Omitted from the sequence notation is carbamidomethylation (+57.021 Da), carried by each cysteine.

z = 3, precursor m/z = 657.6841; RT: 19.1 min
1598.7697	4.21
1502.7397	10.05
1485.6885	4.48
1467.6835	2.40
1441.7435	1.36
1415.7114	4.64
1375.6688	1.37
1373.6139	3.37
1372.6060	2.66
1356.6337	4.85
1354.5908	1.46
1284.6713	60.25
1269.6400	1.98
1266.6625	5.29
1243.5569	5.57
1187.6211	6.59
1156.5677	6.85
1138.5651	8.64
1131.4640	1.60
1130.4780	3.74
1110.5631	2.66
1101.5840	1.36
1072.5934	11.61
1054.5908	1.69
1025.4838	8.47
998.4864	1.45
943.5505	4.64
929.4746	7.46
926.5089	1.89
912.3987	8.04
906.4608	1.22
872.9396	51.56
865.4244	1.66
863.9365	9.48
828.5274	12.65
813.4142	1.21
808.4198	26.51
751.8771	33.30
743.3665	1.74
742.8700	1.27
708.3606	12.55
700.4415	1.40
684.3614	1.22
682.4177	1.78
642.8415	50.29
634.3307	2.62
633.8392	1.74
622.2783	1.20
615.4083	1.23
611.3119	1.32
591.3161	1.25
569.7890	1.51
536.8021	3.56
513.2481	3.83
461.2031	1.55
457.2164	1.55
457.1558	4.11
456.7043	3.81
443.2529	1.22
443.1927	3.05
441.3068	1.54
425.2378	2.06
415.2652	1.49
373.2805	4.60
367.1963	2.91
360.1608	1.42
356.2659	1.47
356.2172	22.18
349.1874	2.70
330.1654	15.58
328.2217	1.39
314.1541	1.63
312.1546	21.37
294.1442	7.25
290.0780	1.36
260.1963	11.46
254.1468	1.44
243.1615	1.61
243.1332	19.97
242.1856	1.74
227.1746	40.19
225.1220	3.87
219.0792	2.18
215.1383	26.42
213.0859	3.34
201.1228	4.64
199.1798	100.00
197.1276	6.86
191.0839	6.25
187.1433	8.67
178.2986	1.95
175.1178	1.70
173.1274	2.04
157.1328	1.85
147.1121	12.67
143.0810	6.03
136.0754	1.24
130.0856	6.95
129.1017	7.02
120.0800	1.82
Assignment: IIEISMPDEDGRLEILK [very strong]
Elemental formula: C86H147N21O29S; Precursor error: -4.5 ppm; Explained intensity: 82%; Bond coverage: 14 of 16
Ions assigned:
129.1017	y1-H2O
130.0856	y1-NH3
147.1121	y1
173.1274	IS-CO internal
187.1433	y3++
191.0839	SM-CO internal
199.1798	a2
201.1228	IS internal
213.0859	PD internal
215.1383	IE-CO internal
219.0792	SM internal
225.1220	IE-H2O internal
227.1746	b2
242.1856	y2-H2O
243.1332	IE internal
260.1963	y2
312.1546	EIS-H2O internal
328.2217	a3
330.1654	EIS internal
356.2172	b3
373.2805	y3
457.1558	PDED internal
461.2031	EISM internal
536.8021	y9++
615.4083	y5
633.8392	y11-H2O++
634.3307	y11-NH3++
642.8415	y11++
708.3606	y12++
742.8700	y13-H2O++
743.3665	y13-NH3++
751.8771	y13++
808.4198	y14++
828.5274	y7
863.9365	y15-H2O++
872.9396	y15++
929.4746	y16++
943.5505	y8
1054.5908	y9-H2O
1072.5934	y9
1187.6211	y10
1266.6625	y11-H2O
1284.6713	y11
1356.6337	b12
1415.7114	y12
1502.7397	y13
1598.7697	b14

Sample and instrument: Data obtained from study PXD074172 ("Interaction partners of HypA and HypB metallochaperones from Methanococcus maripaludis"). Organism: Methanococcus maripaludis. Sample details: material: Strep-Tactin affinity-purified protein complexes. Proteolytic enzyme: trypsin. Spectrometer: Orbitrap Fusion Lumos.